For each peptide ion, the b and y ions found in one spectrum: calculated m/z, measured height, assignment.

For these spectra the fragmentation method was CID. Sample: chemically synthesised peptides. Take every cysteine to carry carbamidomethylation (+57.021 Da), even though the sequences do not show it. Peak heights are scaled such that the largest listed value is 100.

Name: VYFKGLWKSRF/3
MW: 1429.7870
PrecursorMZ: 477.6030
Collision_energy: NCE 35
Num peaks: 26
166.086 1 y1
263.139 7 b2
269.161 1 y4^2
298.166 1 b5^2
322.187 1 y2
362.200 1 y5^2
409.219 7 y3
410.207 2 b3
418.742 1 y6^2
447.253 6 y7^2
447.747 6 b7^2
511.301 10 y8^2
511.795 4 b8^2
537.314 4 y4
538.302 1 b4
584.835 100 y9^2
595.324 1 b5
633.361 1 b10^2
666.367 38 y10^2
708.408 1 b6
723.394 2 y5
836.478 1 y6
893.499 3 y7
894.487 3 b7
1021.594 1 y8
1022.582 1 b8

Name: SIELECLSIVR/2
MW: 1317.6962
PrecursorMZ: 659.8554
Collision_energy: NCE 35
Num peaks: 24
201.123 8 b2
274.187 41 y2
294.197 1 y5^2
330.166 23 b3
374.213 1 y6^2
387.271 70 y3
438.734 2 y7^2
443.250 21 b4
474.303 100 y4
495.276 3 y8^2
559.797 60 y9^2
572.293 21 b5
587.388 24 y5
616.339 3 y10^2
732.323 15 b6
747.418 76 y6
845.407 41 b7
876.461 73 y7
932.439 38 b8
989.545 54 y8
1045.523 18 b9
1118.587 51 y9
1144.592 22 b10
1231.672 1 y10

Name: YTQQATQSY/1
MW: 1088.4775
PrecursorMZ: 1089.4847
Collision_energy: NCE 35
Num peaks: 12
393.177 7 b3
397.172 1 y3
498.219 3 y4
521.235 13 b4
569.257 4 y5
592.273 44 b5
693.320 35 b6
697.315 16 y6
821.379 100 b7
825.374 18 y7
908.411 81 b8
926.421 3 y8